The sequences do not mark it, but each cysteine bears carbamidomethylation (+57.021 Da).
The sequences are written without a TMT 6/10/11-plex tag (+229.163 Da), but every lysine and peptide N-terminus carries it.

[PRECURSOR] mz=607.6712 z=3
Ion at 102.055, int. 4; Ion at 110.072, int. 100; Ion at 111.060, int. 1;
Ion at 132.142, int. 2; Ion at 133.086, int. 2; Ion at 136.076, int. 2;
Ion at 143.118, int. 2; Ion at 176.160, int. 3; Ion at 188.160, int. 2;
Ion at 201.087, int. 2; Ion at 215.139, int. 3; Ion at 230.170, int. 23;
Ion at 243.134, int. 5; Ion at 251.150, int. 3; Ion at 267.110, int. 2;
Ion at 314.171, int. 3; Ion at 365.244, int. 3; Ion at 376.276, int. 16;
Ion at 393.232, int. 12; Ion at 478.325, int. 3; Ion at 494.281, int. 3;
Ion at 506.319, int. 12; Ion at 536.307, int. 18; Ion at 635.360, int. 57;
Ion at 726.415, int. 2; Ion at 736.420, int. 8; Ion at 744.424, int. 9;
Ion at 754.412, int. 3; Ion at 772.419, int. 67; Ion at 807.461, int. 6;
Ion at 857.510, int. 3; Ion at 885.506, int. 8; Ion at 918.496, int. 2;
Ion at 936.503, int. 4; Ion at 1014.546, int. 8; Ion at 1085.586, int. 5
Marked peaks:
  102.055 Imm-E
  110.072 Imm-H
  136.076 Imm-Y
  201.087 internal-EA
  215.139 internal-IE-CO
  230.170 intact tag
  243.134 internal-IE
  251.150 internal-HL
  267.110 internal-EH
  314.171 internal-LEA
  376.276 y1+
  393.232 b1+
  478.325 a2+
  506.319 b2+
  536.307 y2+
  635.360 b3+
  736.420 y4+
  744.424 a4+
  754.412 b4-H2O+
  772.419 b4+
  807.461 y5+
  857.510 a5+
  885.506 b5+
  918.496 y6-H2O+
  936.503 y6+
  1014.546 b6+
  1085.586 b7+
Sequence: YIEHLEAVTCK
Match confidence: 99%
Modified residues: only the fixed ones
Calculated mass: 1819.9908 Da
Explained intensity: 95%
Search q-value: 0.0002
Organism: Homo sapiens
Observed mass: 1819.992 Da

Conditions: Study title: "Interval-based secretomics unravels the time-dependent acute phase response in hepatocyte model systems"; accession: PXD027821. Species of origin: Homo sapiens. Secretomes dried, processed by SP3, digested with trypsin/LysC, TMT-labelled, pooled, high-pH reversed-phase fractionated into 8 fractions; nanoLC C18 50 cm, DDA on Q Exactive Plus or Orbitrap Fusion Lumos. Sample details: material: secretome (cell culture supernatant). Proteins were cut into peptides with trypsin.